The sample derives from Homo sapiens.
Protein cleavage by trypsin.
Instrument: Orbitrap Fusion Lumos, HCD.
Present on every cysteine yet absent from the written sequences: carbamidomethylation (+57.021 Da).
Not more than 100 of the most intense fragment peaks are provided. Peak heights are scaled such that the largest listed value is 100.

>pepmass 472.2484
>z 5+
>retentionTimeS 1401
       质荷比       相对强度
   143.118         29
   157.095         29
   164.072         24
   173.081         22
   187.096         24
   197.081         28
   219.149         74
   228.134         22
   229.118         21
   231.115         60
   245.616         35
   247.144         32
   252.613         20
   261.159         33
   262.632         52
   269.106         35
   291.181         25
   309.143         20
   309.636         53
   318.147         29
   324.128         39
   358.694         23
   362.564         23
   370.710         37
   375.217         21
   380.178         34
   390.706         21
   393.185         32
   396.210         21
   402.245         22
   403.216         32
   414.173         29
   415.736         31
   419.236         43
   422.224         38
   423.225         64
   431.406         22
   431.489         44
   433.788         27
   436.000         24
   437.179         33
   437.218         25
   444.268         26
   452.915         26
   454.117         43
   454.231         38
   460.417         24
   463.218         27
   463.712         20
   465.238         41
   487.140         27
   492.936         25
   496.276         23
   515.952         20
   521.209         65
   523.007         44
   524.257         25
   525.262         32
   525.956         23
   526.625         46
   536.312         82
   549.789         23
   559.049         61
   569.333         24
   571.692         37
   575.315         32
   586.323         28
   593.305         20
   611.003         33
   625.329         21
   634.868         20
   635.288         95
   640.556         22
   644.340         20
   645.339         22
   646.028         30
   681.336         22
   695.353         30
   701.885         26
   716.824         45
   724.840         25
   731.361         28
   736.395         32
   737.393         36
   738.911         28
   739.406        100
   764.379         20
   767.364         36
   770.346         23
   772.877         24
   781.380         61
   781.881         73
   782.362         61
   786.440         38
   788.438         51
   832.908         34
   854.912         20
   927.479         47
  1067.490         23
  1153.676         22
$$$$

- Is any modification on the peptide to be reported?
  Yes. Mods: a heavy SILAC label on K21.

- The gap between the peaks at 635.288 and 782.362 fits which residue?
  The separation is 147.074, consistent with phenylalanine (F) at residue mass 147.068.

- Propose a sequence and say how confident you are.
  TGHGGPQFVADHPFLFLIMHK(+8)
Estimated confidence: very strong, 99%

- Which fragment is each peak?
  635.288 -> b7; 536.312 -> y4; 781.881 -> b15++ M+1; 423.225 -> y3; 781.380 -> b15++; 782.362 -> b8; 309.636 -> b7-NH3++; 788.438 -> y13++; 324.128 -> internal ADH; 318.147 -> b7++; 738.911 -> y12++; 724.840 -> b14++; 492.936 -> y12+++; 772.877 -> b15-NH3++; 525.956 -> y13+++; 1067.490 -> b11; 1153.676 -> y9; 854.912 -> b16++; 309.143 -> b7-H2O++

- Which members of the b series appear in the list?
  b7, b8, b11, b14, b15 and b16.

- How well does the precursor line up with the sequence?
  The theoretical m/z is 472.2479, which gives an error of +1.1 ppm.